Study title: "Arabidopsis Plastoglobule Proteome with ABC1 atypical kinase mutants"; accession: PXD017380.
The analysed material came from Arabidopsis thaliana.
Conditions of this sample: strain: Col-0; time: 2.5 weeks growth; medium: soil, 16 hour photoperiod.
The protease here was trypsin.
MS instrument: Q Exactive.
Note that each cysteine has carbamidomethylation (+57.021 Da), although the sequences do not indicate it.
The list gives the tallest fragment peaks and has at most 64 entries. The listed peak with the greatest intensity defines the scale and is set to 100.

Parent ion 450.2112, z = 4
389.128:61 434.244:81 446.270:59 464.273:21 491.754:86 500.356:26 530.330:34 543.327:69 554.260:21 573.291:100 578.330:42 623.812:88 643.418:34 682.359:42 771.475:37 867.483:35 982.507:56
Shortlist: {"SWDYTYDGKKEMFK": 0.90}
Molecular formula: C83H116N18O25S
Theoretical neutral mass: 1796.8080 Da
Mass error: +4.3 ppm
Explained intensity: 57%
Bond coverage: 6 of 13
Source protein: AT4G23670 protein (At4g23670, Q9SUR0)
Residues: 57-70
Precursor neutral mass: 1796.816 Da
Annotated peaks:
| m/z | ion |
|---|---|
| 573.291 | y9 2+ |
| 623.812 | y10 2+ |
| 491.754 | y8 2+ |
| 434.244 | y7 2+ |
| 982.507 | y8 |
| 682.359 | y5 |
| 867.483 | y7 |
| 554.260 | y4 |